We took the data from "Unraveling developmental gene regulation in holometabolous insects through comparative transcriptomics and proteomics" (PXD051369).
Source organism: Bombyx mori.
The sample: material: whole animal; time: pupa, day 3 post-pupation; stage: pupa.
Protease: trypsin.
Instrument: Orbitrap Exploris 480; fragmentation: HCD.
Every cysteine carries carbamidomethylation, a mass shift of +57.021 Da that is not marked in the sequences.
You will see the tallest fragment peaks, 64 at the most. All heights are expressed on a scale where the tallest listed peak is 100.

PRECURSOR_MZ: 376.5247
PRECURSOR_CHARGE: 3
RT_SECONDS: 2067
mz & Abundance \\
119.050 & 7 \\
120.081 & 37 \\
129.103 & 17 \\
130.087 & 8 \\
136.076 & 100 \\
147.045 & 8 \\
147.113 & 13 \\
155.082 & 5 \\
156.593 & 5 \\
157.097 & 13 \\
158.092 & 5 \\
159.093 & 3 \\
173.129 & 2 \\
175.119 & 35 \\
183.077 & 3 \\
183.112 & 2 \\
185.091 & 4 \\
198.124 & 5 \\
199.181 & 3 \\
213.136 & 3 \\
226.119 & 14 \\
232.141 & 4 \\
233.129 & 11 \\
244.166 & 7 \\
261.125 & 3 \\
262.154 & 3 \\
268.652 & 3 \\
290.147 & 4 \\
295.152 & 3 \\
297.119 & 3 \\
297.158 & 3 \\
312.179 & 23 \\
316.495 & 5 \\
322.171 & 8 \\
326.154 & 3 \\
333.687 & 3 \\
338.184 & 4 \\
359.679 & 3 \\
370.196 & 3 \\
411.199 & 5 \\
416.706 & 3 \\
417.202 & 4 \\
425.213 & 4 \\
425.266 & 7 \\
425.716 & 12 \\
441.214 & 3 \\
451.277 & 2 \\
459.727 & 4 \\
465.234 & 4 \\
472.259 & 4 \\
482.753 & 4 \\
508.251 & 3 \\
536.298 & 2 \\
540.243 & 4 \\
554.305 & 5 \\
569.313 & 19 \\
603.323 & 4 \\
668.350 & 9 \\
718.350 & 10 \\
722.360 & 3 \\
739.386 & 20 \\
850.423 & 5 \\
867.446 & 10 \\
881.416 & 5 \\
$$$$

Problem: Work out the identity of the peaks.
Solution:
y(1) +R	175.12
y(2) +H	312.18
y(2)++	156.59
y(3) +L	425.27
y(3)++	213.14
y(4) +E	554.31
y(5) +N	668.35
y(6) +A	739.39
y(6)++	370.20
y(7) +Q	867.45
y(8)++ +P	482.75
y(8)+++	322.17
b(2) +YP	261.13
y(1)-NH3	158.09
y(2)-NH3	295.15
y(4)-H2O	536.30
y(4)-H2O++	268.65
y(6)-NH3	722.36
y(7)-NH3	850.42
y(7)-NH3++	425.72
a(2)	233.13
int PQ-CO	198.12
int PQ	226.12
int PQA	297.16
int PQAN	411.20
int PQANE	540.24
immonium Y	136.08

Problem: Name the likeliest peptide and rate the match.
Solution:
  YPQANELHR [high]